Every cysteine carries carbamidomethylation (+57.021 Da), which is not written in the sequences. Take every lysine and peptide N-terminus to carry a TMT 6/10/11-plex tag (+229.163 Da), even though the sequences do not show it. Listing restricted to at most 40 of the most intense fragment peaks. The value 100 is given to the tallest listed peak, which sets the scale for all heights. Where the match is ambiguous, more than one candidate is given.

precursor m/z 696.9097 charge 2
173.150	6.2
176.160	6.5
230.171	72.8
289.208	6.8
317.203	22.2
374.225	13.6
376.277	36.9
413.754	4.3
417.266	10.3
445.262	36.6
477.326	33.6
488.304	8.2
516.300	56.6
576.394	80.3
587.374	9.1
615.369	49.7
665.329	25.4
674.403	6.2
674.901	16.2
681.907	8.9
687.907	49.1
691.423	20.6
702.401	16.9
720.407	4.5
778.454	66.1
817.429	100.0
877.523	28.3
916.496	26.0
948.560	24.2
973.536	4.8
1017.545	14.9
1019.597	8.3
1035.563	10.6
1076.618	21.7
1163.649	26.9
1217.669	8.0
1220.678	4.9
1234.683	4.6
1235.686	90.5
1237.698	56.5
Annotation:
m/z 376.277: y1 +K
m/z 477.326: y2 +T
m/z 576.394: y3 +V
m/z 691.423: y4 +D
m/z 778.454: y5 +S
m/z 877.523: y6 +V
m/z 948.560: y7 +A
m/z 1019.597: y8 +A
m/z 1076.618: y9 +G
m/z 317.203: b1 +S
m/z 374.225: b2 +G
m/z 445.262: b3 +A
m/z 516.300: b4 +A
m/z 615.369: b5 +V
m/z 702.401: b6 +S
m/z 817.429: b7 +D
m/z 916.496: b8 +V
m/z 1017.545: b9 +T
m/z 289.208: a1
m/z 417.266: a3
m/z 488.304: a4
m/z 587.374: a5
m/z 674.403: a6
m/z 687.907: parent-H2O++
m/z 230.171: cleaved tag
Proposed sequence: SGAAVSDVTK
Chance of being right: 99%
Other candidates: none in contention
Modifications: only the fixed ones; Chemical formula: C54[13C]8H107N13[15N]2O20; Error: +1.6 ppm; Intensity explained: 75%; Bonds covered: 9 of 9; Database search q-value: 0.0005; Protein: Apple domain-containing protein (CHLRE_16g692200v5, A0A2K3CSI6); Organism: Chlamydomonas reinhardtii; Neutral mass: 1391.805 Da; Residues whose order the peaks leave open: none

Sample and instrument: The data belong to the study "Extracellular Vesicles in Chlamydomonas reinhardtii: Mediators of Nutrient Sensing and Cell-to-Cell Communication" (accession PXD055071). The sample analysed here came from Chlamydomonas reinhardtii. Experimental condition: material: extracellular vesicles from culture medium. Protease used: trypsin. Fragmentation by HCD; spectra measured on Orbitrap Fusion.